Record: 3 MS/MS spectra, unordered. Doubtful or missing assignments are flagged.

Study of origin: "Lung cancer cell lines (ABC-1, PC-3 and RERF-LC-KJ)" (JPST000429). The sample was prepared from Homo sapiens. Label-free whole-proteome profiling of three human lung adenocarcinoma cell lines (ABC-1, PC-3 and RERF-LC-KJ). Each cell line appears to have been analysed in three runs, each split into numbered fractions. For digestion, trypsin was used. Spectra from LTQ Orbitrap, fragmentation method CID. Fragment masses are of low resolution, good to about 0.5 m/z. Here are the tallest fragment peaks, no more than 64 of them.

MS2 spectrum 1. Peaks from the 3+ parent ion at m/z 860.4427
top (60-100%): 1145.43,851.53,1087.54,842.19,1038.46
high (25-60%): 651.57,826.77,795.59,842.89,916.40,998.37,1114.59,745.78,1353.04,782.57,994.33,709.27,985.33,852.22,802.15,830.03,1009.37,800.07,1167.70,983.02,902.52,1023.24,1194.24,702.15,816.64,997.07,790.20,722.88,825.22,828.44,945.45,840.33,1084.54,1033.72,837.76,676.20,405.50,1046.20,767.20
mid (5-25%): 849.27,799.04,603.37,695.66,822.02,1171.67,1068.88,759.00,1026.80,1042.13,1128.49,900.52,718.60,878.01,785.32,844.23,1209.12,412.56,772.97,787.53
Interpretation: FKMPSFGVSAPGRSIEASLDVSAPK isolated at M+1, 25% / VYAPASTLVDQPYANEGTVVVTER, 10% / anything else, 65%
Peak identities for the leading candidate: y8 816.64, y17^2 842.89, y20^2 994.33, y21^2 1038.46, b15-18^2 772.97

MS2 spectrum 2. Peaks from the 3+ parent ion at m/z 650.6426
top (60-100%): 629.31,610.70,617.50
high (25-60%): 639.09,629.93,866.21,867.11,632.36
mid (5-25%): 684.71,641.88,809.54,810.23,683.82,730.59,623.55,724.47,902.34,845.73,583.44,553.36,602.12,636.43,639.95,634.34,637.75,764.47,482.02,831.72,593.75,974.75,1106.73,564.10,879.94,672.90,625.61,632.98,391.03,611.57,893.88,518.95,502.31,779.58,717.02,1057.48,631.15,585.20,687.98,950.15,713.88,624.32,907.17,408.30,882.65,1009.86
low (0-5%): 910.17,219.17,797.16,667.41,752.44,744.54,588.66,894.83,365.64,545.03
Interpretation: M[Oxidation]ALN[Deamidated]HPYFNDLDNQIK, 60% / M[Oxidation]ALNHPYFN[Deamidated]DLDNQIK, 20% / M[Oxidation]ALNHPYFNDLDNQIK isolated at M+1, 15%
Peak identities for the leading candidate: y5 617.50, y6 730.59, y7 845.73, y9 1106.73, y11^2 683.82, y12^2 752.44, y13^2 810.23, y14^2 866.21, b2 219.17, b9^2 553.36, b10^2 610.70, b11^2 667.41, b10-18^2 or y15^3 602.12, y15^2 or b15^2 902.34

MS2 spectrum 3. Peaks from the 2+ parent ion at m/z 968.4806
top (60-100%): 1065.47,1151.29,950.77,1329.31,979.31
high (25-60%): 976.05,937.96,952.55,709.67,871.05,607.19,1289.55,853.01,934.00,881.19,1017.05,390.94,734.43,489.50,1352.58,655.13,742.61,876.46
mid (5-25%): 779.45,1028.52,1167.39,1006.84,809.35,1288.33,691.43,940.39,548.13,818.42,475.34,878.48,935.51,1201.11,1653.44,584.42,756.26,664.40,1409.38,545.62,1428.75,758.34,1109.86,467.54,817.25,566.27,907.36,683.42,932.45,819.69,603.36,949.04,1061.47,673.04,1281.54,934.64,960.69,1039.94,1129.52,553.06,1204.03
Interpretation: DGTYAVTYVPLTAGMYTL, 65% / anything else, 35%
Peak identities: y6 655.13, y7 756.26, y10 1065.47, y12 1329.31, y13 1428.75, b6 607.19, b8 871.05, b12 1281.54, b13 1352.58, b14 1409.38